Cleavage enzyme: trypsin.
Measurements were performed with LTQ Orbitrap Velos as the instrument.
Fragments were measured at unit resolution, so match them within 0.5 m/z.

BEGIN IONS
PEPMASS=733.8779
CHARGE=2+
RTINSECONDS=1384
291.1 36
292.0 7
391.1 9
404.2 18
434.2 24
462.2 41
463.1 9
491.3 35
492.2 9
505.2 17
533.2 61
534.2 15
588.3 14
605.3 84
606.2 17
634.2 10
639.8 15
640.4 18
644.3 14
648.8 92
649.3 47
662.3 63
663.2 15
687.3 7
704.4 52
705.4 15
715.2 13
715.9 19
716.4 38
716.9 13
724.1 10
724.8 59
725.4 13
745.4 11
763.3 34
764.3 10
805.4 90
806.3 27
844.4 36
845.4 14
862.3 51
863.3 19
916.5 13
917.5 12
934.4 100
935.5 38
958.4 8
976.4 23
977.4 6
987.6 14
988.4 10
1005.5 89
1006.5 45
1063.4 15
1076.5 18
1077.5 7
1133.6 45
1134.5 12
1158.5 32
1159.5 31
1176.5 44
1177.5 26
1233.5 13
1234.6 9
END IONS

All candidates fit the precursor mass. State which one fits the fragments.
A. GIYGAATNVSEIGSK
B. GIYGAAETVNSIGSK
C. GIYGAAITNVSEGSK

Option B: GIYGAAETVNSIGSK.

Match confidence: confident, 99%
Peak identities: 291.1 -> y3 +GSK, 404.2 -> y4 +I, 491.3 -> y5 +S, 605.3 -> y6 +N, 704.4 -> y7 +V, 805.4 -> y8 +T, 934.4 -> y9 +E, 1005.5 -> y10 +A, 1076.5 -> y11 +A, 1133.6 -> y12 +G, 648.8 -> y13++ +Y, 391.1 -> b4, 462.2 -> b5 +A, 533.2 -> b6 +A, 662.3 -> b7 +E, 763.3 -> b8 +T, 862.3 -> b9 +V, 976.4 -> b10 +N, 1063.4 -> b11 +S, 1176.5 -> b12 +I, 1233.5 -> b13 +G, 588.3 -> y6-NH3, 687.3 -> y7-NH3, 916.5 -> y9-H2O, 644.3 -> b7-H2O, 745.4 -> b8-H2O, 844.4 -> b9-H2O, 958.4 -> b10-H2O, 1158.5 -> b12-H2O, 434.2 -> a5, 505.2 -> a6, 634.2 -> a7, 724.8 -> prec-H2O++, 463.1 -> b5 isotope, 492.2 -> y5 isotope, 534.2 -> b6 isotope, 606.2 -> y6 isotope, 663.2 -> b7 isotope, 705.4 -> y7 isotope, 764.3 -> b8 isotope, 806.3 -> y8 isotope, 845.4 -> b9-H2O isotope, 863.3 -> b9 isotope, 935.5 -> y9 isotope, 977.4 -> b10 isotope, 1006.5 -> y10 isotope, 1077.5 -> y11 isotope, 1134.5 -> y12 isotope, 1177.5 -> b12 isotope, 1234.6 -> b13 isotope